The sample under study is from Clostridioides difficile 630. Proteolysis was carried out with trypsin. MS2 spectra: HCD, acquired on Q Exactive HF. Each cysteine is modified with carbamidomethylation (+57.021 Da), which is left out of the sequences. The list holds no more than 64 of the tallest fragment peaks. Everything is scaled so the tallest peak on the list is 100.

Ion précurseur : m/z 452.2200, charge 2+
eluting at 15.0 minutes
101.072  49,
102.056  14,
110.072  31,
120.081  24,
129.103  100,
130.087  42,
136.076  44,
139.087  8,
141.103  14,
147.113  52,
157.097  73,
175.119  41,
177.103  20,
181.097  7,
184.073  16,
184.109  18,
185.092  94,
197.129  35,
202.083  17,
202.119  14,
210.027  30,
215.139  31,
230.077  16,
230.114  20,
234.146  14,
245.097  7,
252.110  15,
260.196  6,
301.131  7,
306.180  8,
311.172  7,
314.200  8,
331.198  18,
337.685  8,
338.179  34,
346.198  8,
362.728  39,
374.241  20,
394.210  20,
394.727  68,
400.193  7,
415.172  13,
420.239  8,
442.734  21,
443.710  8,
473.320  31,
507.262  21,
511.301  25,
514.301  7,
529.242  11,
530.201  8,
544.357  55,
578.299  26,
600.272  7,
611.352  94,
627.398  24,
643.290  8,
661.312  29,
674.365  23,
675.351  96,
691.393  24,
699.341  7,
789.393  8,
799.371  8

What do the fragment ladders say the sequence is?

Neutral mass 902.425 Da (precursor m/z 452.2200, 2+).

Reading from the C-terminal end, the y series starts at water plus a proton (19.018):
y1 147.113: +128.095 = K
y2 260.196: +113.083 = L/I
y3 374.241: +114.045 = N
y4 511.301: +137.060 = H
y5 674.365: +163.064 = Y
y6 789.393: +115.028 = D
Gap from the last y ion to MH+: 114.04 = N

With a proton (1.007) as the starting point, the b ladder from the N-terminus reads:
b2 230.077: +229.070 = perhaps D + N (order unknown)
b4 530.201: +300.124 = perhaps H + Y, or N + W (order unknown)
(MH+ - H2O) less the final b ion: 355.22 = a gap (residues unknown)

The peptide assignment is NDYHNLK, for which the calculated mass is 902.425 Da. The ladders do not distinguish L from I.

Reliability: very strong, 99%
Fragment assignments:
  110.072 immonium H
  129.103 y1-H2O
  130.087 y1-NH3
  136.076 immonium Y
  147.113 y1
  202.083 a2
  230.077 b2
  260.196 y2
  337.685 y5++
  374.241 y3
  443.710 precursor-NH3++
  511.301 y4
  530.201 b4
  674.365 y5
  789.393 y6